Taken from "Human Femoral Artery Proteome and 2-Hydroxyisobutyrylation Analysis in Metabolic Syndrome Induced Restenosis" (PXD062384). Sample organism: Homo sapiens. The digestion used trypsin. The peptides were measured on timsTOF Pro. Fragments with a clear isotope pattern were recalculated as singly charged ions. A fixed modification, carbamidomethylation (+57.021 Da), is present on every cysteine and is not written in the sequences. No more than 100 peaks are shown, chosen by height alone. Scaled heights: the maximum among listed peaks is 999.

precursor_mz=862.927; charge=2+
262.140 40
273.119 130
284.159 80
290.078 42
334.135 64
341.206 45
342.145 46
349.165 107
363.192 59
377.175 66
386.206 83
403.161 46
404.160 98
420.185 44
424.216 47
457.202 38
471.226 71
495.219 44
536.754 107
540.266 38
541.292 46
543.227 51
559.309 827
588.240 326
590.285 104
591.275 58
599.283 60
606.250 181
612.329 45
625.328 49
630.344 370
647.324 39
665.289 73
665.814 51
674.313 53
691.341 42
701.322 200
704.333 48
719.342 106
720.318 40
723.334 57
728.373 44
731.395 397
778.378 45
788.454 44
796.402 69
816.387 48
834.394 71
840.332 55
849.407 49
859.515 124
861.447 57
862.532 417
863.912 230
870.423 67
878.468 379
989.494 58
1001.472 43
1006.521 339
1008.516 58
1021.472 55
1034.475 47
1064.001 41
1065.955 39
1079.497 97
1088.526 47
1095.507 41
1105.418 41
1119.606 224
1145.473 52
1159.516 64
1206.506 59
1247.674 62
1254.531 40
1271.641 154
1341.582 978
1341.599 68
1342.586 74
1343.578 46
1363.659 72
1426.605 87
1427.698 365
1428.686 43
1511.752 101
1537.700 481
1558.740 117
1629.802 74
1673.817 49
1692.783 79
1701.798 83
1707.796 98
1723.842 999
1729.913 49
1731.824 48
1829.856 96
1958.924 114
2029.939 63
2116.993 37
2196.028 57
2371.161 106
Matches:
  EGFSGQIQFTAPLSDK, very strong
Chemical formula: C77H117N19O26
Monoisotopic mass: 1723.8417 Da
Intensity explained: 34%
Bonds covered: 10 of 15
Organism: Homo sapiens
Measured neutral mass: 1723.839 Da
Residues the ladder does not order: E1-F3, S4-G5, P12-L13, D15-K16
Peak identities: 262.140 [y2] | 273.119 [internal SGQ] | 334.135 [b3] | 349.165 [y3] | 386.206 [internal SGQI] | 403.161 [b4-H2O] | 420.185 [internal FSGQ] | 541.292 [y5-H2O] | 559.309 [y5] | 588.240 [b6-H2O] | 606.250 [b6] | 612.329 [y6-H2O] | 630.344 [y6] | 691.341 [a7] | 701.322 [b7-H2O] | 719.342 [b7] | 731.395 [y7] | 878.468 [y8] | 989.494 [y9-NH3] | 1006.521 [y9] | 1095.507 [b10] | 1119.606 [y10] | 1247.674 [y11]